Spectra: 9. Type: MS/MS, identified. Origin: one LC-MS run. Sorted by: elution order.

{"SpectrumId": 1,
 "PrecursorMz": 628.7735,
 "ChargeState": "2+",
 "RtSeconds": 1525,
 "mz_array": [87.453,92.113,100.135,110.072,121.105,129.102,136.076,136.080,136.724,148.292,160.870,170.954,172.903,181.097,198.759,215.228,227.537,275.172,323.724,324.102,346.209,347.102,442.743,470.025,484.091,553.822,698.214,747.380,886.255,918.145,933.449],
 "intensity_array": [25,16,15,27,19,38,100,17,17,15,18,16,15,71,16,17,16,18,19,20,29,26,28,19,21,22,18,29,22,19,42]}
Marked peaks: 275.17 (y3 +GAK) | 346.21 (y4 +A) | 747.38 (y7 +C(+57.02)IQ) | 933.45 (y9 +GE) | 324.10 (b2 +YC(+57.02)) | 129.10 (y1-18) | 347.10 (int C(+57.02)GE) | 136.08 (immonium Y)
Interpretation: YC(+57.02)GEC(+57.02)IQAGAK
Match probability: 0.90
Runners-up: none
Molecular formula: C51H81N15O18S2
Matched intensity: 38%
Backbone bonds with an ion: 4 of 10
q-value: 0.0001

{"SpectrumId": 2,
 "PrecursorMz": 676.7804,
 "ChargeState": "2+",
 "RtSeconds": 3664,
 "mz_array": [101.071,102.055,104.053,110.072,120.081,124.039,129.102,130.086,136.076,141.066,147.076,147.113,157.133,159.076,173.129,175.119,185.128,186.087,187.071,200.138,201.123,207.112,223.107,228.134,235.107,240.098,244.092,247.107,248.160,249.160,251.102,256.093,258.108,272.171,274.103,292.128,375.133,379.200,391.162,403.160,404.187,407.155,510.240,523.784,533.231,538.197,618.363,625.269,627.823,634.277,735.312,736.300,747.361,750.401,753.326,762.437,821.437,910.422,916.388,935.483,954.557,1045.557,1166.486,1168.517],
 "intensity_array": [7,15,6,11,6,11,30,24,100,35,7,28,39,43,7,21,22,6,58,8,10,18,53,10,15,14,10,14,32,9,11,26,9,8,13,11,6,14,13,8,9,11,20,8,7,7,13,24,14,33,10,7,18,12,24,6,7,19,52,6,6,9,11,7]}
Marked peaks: 147.11 (y1 +K) | 248.16 (y2 +T) | 379.20 (y3 +M) | 510.24 (y4 +M) | 625.27 (y5 +D) | 753.33 (y6 +Q) | 916.39 (y7 +Y) | 1166.49 (y9 +SY) | 187.07 (b2 +GE) | 274.10 (b3 +S) | 129.10 (y1-18) | 130.09 (y1-17) | 735.31 (y6-18) | 736.30 (y6-17) | 256.09 (b3-18) | 159.08 (a2) | 223.11 (int SY-28) | 244.09 (int QD) | 251.10 (int SY) | 292.13 (int YQ) | 375.13 (int QDM) | 407.16 (int YQD) | 538.20 (int YQDM) | 101.07 (immonium Q) | 102.06 (immonium E) | 104.05 (immonium M) | 136.08 (immonium Y)
Interpretation: GESYYQDMMTK
Match probability: 0.99
Runners-up: none
Molecular formula: C57H85N13O21S2
Matched intensity: 58%
Backbone bonds with an ion: 9 of 10
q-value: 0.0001

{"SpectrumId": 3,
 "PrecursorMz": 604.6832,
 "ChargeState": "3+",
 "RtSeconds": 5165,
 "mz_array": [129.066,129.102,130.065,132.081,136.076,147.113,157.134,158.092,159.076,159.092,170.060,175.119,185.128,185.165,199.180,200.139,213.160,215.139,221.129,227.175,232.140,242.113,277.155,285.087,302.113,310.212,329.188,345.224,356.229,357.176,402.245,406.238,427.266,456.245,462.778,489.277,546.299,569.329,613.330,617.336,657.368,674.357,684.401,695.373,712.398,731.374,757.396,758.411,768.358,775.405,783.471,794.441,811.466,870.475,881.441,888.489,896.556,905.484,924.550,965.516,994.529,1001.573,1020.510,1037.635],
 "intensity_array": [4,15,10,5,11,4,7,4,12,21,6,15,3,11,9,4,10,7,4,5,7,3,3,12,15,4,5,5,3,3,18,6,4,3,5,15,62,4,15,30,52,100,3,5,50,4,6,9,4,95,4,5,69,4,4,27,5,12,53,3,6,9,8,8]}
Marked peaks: 175.12 (y1 +R) | 232.14 (y2 +G) | 345.22 (y3 +I) | 402.25 (y4 +G) | 489.28 (y5 +S) | 546.30 (y6 +G) | 617.34 (y7 +A) | 674.36 (y8 +G) | 775.41 (y9 +T) | 888.49 (y10 +I) | 1001.57 (y11 +L) | 356.23 (b3 +KNI) | 427.27 (b4 +A) | 613.33 (b6 +GE) | 712.40 (b7 +V) | 811.47 (b8 +V) | 406.24 (b8^2) | 924.55 (b9 +L) | 462.78 (b9^2) | 1037.64 (b10 +I) | 158.09 (y1-17) | 757.40 (y9-18) | 870.48 (y10-18) | 695.37 (b7-17) | 794.44 (b8-17) | 684.40 (a7) | 783.47 (a8) | 896.56 (a9) | 129.07 (int AG) | 157.13 (int IA-28) | 159.08 (int TG) | 185.13 (int IA) | 185.17 (int VL-28) | 199.18 (int LI-28) | 213.16 (int VL) | 215.14 (int IT) | 227.18 (int LI) | 357.18 (int AGEV)
Interpretation: KNIAGEVVLITGAGSGIGR
Match probability: 0.99
Runners-up: none
Molecular formula: C78H138N24O25
Matched intensity: 75%
Backbone bonds with an ion: 15 of 18
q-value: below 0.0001

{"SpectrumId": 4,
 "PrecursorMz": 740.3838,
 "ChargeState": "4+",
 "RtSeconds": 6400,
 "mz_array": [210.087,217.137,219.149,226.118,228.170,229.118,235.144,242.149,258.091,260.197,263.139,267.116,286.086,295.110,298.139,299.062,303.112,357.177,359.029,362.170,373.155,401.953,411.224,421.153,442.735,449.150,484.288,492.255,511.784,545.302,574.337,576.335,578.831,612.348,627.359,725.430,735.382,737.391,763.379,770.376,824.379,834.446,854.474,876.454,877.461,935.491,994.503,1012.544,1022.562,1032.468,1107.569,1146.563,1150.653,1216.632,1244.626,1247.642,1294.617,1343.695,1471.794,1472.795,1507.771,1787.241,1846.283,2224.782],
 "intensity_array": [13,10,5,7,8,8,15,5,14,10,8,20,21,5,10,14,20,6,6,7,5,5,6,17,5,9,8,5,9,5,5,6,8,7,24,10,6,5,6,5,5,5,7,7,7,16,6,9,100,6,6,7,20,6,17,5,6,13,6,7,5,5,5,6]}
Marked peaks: 260.20 (y2 +LK) | 484.29 (y4 +SH) | 612.35 (y5 +Q) | 725.43 (y6 +I) | 854.47 (y7 +E) | 1022.56 (y9 +PA) | 511.78 (y9^2) | 1150.65 (y10 +K) | 303.11 (b3 +GNM) | 286.09 (b3-17) | 449.15 (b4-17) | 298.14 (int PAE) | 362.17 (int VFD) | 411.22 (int PAEI)
Interpretation: GNMYVFDIVDRDGNLVKPAEIQSHLK
Match probability: 0.90
Runners-up: none
Molecular formula: C131H208N36O40S
Matched intensity: 37%
Backbone bonds with an ion: 8 of 25
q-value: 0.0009

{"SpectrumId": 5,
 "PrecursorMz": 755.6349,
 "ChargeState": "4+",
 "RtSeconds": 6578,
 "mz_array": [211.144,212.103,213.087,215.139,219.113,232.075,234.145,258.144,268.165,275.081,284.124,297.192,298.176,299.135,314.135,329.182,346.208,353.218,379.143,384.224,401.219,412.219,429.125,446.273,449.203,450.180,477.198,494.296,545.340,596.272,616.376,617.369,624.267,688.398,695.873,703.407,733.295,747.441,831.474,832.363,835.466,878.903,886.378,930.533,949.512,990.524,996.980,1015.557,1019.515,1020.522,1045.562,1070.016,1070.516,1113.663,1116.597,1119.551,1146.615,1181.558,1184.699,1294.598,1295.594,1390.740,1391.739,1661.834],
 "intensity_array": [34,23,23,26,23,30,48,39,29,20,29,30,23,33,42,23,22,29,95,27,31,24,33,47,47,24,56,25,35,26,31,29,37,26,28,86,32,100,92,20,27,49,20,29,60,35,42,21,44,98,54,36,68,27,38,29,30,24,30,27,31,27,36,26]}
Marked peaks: 234.15 (y2 +SK) | 494.30 (y4 +FI) | 747.44 (y7 +PGV) | 990.52 (y9 +NE) | 1146.62 (y11 +GV) | 1390.74 (y13 +PF) | 695.87 (y13^2) | 1070.02 (y21^2) | 1119.55 (y22^2 +V) | 299.14 (b4) | 412.22 (b5 +L) | 384.22 (a5) | 1070.52 (y21^2 iso1) | 1391.74 (y13 iso1)
Interpretation: SGGPLGLSIVGGSDHASHPFGVNEPGVFISK
Match probability: 0.90
Runners-up: none
Molecular formula: C135H207N37O42
Matched intensity: 23%
Backbone bonds with an ion: 10 of 30
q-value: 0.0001

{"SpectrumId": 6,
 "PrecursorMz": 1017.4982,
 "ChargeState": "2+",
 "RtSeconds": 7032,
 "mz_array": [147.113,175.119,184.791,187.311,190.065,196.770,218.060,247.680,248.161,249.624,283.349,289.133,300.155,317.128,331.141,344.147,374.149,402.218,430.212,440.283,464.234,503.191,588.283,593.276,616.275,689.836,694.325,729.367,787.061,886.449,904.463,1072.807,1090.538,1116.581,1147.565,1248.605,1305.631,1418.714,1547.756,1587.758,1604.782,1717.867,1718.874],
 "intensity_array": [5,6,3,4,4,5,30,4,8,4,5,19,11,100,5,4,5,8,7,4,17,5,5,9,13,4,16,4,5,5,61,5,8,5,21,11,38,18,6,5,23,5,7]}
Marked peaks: 147.11 (y1 +K) | 248.16 (y2 +T) | 464.23 (y4 +SE) | 593.28 (y5 +E) | 694.33 (y6 +T) | 904.46 (y8 +PI) | 1090.54 (y9 +W) | 1147.57 (y10 +G) | 1248.61 (y11 +T) | 1305.63 (y12 +G) | 1418.71 (y13 +I) | 1547.76 (y14 +E) | 1604.78 (y15 +G) | 1717.87 (y16 +I) | 218.06 (b2 +C(+57.02)G) | 317.13 (b3 +V) | 430.21 (b4 +I) | 616.28 (b6 +GE) | 729.37 (b7 +I) | 886.45 (y8-18) | 1587.76 (y15-17) | 190.07 (a2) | 289.13 (a3) | 402.22 (a4) | 588.28 (a6) | 300.16 (int IGE) | 1718.87 (y16 iso1)
Interpretation: C(+57.02)GVIGEIGTGWPITESETK
Match probability: 0.99
Runners-up: none
Molecular formula: C88H140N22O31S
Matched intensity: 86%
Backbone bonds with an ion: 15 of 18
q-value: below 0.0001

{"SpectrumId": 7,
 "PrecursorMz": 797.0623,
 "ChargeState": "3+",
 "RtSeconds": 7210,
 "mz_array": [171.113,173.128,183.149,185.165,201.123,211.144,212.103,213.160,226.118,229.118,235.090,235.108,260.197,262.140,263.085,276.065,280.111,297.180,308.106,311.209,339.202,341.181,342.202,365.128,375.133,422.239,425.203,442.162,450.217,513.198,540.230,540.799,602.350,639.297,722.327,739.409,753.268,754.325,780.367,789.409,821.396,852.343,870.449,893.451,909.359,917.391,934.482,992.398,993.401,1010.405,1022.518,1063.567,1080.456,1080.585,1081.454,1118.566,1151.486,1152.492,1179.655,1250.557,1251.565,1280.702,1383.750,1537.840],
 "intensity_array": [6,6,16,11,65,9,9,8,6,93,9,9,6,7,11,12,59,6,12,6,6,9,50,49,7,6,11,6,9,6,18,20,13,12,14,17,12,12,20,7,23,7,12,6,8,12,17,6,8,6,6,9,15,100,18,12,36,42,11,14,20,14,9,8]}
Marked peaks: 260.20 (y2 +IK) | 602.35 (y5 +NEV) | 739.41 (y6 +H) | 870.45 (y7 +M) | 1080.59 (y9 +PL) | 540.80 (y9^2) | 1179.66 (y10 +V) | 1280.70 (y11 +T) | 1537.84 (y14 +GTV) | 308.11 (b2 +C(+57.02)F) | 365.13 (b3 +G) | 753.27 (b6 +LC(+57.02)D) | 852.34 (b7 +V) | 909.36 (b8 +G) | 1010.41 (b9 +T) | 1063.57 (y9-17) | 992.40 (b9-18) | 280.11 (a2) | 342.20 (int EVI) | 375.13 (int C(+57.02)DV) | 722.33 (int PLMHNE)
Interpretation: C(+57.02)FGLC(+57.02)DVGTVTVPLMHNEVIK
Match probability: 0.99
Runners-up: none
Molecular formula: C104H169N27O31S3
Matched intensity: 40%
Backbone bonds with an ion: 13 of 20
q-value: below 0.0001

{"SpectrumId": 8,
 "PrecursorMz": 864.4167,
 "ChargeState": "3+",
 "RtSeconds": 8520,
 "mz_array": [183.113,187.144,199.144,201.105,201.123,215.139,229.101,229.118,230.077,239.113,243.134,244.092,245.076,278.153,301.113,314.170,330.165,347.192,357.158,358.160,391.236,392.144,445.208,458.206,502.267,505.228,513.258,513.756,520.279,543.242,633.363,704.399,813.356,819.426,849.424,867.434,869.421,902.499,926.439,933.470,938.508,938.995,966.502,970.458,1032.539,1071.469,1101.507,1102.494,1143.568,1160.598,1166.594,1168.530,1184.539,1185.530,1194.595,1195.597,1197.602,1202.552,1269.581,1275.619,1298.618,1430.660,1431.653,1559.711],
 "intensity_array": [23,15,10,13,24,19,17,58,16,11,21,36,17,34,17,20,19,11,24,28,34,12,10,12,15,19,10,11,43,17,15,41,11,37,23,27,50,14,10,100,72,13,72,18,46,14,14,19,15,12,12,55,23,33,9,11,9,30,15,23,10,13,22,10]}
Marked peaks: 869.42 (y7) | 1168.53 (y10 +PSD) | 1269.58 (y11 +T) | 867.43 (b7) | 966.50 (b8 +V) | 1194.60 (b10 +PM) | 849.42 (b7-18) | 938.51 (a8) | 1166.59 (a10) | 1195.60 (b10 iso1)
Interpretation: RLAEYFSVPMQTPSDPFEAMFK
Match probability: 0.90
Runners-up: none
Molecular formula: C119H175N27O34S2
Matched intensity: 23%
Backbone bonds with an ion: 6 of 21
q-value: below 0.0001
Looks chimeric with: LDEFITHNMTLDQVNDAIELMK, charge 3, m/z 864.09; its peaks: 229.12 (b2) | 278.15 (y2) | 358.16 (b3) | 391.24 (y3) | 505.23 (b4) | 520.28 (y4) | 633.36 (y5) | 704.40 (y6) | 819.43 (y7) | 933.47 (y8) | 970.46 (b8) | 1032.54 (y9) | 1101.51 (b9) | 1160.60 (y10) | 1202.55 (b10) | 1275.62 (y11) | 1430.66 (b12)

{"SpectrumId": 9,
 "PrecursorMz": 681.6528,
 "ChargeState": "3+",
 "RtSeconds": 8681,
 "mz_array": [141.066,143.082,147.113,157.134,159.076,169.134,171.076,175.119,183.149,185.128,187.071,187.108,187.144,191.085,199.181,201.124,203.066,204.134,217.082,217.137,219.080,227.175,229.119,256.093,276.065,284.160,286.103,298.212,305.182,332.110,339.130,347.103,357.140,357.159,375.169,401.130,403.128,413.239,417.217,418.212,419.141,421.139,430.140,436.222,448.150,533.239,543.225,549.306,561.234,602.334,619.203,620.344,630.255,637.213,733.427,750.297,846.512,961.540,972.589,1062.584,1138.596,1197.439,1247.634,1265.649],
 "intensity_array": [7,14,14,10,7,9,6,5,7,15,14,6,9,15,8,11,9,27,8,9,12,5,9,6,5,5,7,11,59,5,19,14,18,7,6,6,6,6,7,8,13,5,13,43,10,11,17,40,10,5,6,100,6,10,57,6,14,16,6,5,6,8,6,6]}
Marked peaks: 147.11 (y1 +K) | 204.13 (y2 +G) | 305.18 (y3 +T) | 436.22 (y4 +M) | 549.31 (y5 +L) | 620.34 (y6 +A) | 733.43 (y7 +L) | 846.51 (y8 +L) | 961.54 (y9 +D) | 1062.58 (y10 +T) | 187.07 (b2 +AD) | 347.10 (b3 +C(+57.02)) | 448.15 (b4 +T) | 561.23 (b5 +I) | 1197.44 (b11) | 187.11 (y2-17) | 418.21 (y4-18) | 602.33 (y6-18) | 430.14 (b4-18) | 543.23 (b5-18) | 630.26 (b6-18) | 159.08 (a2) | 533.24 (a5) | 157.13 (int LA-28) | 185.13 (int LA) | 191.09 (int SM-28) | 199.18 (int LL-28) | 201.12 (int IS) | 203.07 (int SD) | 217.08 (int DT) | 219.08 (int SM) | 227.18 (int LL) | 229.12 (int DL) | 276.07 (int DC(+57.02)) | 298.21 (int LLA) | 332.11 (int DTD) | 357.16 (int C(+57.02)TI-18) | 375.17 (int C(+57.02)TI) | 413.24 (int DLLA) | 417.22 (int ALMT) | 419.14 (int SDTD) | 421.14 (int SMSD)
Interpretation: ADC(+57.02)TISMSDTDLLALMTGK
Match probability: 0.99
Runners-up: none
Molecular formula: C83H143N21O32S3
Matched intensity: 79%
Backbone bonds with an ion: 14 of 18
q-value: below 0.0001

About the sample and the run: This sample is of Dicentrarchus labrax origin. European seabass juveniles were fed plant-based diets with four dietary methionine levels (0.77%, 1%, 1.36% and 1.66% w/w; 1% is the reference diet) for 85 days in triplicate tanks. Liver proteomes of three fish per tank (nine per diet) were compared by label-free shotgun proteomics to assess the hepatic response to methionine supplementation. Sample conditions: material: liver; time: 85 days of feeding. Protease used: trypsin. The instrument used was Q Exactive.